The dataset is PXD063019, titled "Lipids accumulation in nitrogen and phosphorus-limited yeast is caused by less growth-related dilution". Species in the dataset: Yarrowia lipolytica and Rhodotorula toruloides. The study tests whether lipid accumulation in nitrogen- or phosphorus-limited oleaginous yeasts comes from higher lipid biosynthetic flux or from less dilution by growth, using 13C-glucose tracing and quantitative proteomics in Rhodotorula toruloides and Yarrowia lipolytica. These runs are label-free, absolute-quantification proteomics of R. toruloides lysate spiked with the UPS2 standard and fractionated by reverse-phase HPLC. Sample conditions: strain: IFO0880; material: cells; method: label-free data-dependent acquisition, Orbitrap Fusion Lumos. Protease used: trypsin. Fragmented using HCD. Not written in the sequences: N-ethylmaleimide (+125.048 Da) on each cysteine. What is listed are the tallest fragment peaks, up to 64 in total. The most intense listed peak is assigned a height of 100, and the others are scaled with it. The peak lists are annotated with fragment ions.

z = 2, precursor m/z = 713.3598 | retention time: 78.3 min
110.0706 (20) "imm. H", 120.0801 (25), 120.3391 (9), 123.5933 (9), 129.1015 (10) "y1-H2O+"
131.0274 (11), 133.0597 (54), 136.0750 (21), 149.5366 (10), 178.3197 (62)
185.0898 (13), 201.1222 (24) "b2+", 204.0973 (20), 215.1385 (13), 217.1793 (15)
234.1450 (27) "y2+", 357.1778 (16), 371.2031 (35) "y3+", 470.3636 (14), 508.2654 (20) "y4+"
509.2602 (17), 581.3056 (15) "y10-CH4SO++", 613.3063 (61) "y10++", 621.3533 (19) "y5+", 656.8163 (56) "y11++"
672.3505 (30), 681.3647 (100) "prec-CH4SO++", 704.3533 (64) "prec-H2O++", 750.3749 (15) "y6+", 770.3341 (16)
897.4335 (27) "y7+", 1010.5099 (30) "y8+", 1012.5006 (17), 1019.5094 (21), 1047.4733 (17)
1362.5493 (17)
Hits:
1. ISSQIM(+15.99)ELHHSK, probability 99%
Modifications: oxidation on M6 | Calculated mass: 1424.7082 Da | Precursor error: -2.2 ppm | Intensity explained: 55% | Bonds covered: 9 of 11 | Protein's organism: Rhodotorula toruloides | Measured neutral mass: 1424.705 Da | Order taken from the database: S3-Q4, S11-K12